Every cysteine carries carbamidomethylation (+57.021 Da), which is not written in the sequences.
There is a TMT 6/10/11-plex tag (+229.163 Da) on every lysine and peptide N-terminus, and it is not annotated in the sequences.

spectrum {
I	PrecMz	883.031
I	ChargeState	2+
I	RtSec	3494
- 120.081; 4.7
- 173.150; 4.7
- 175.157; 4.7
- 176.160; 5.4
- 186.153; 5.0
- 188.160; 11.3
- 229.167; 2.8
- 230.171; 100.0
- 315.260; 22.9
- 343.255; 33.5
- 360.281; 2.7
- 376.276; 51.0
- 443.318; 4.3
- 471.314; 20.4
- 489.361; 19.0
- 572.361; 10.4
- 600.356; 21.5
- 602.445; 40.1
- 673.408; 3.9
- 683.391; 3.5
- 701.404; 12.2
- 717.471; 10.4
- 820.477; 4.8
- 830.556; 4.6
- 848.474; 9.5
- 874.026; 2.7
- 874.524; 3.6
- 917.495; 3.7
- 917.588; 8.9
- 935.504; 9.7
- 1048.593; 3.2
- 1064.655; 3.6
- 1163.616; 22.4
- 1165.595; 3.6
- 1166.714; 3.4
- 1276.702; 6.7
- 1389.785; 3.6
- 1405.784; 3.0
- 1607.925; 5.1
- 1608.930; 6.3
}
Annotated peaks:
immonium F 120.08
whole tag 230.17
a1 315.26
b1 343.26
y1 376.28
a2 443.32
b2 471.31
y2 489.36
a3 572.36
b3 600.36
y3 602.45
a4 673.41
b4-H2O 683.39
b4 701.40
y4 717.47
a5 820.48
y5 830.56
b5 848.47
prec-H2O²⁺ 874.03
prec-NH3²⁺ 874.52
b6-H2O 917.50
y6 917.59
b6 935.50
b7 1048.59
y7 1064.66
b8 1163.62
b9 1276.70
b10 1389.79
y10-NH3 1405.78
Best hit: LQETFSLDLLK (confidence 99%)
Modified residues: only the fixed ones
Monoisotopic mass: 1764.0439 Da
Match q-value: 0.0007
Protein: Large ribosomal subunit protein mL44 (Mrpl44, Q9CY73)
Taxon: Mus musculus

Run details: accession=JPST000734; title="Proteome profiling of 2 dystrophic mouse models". The biological material was derived from Mus musculus. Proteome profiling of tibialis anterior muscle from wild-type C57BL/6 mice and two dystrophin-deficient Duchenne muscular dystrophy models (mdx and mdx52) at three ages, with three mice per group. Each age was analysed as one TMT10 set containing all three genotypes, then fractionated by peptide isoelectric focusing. Conditions of this sample: strain: C57BL/6 background; material: tibialis anterior muscle; health: mixed: healthy and Duchenne muscular dystrophy models; multiplexed genotypes: wild type, mdx, mdx52 (3 mice each); fraction: IEF fraction 40. The protease used was trypsin. Mass spectrometer: Q Exactive. Fragmentation method: HCD.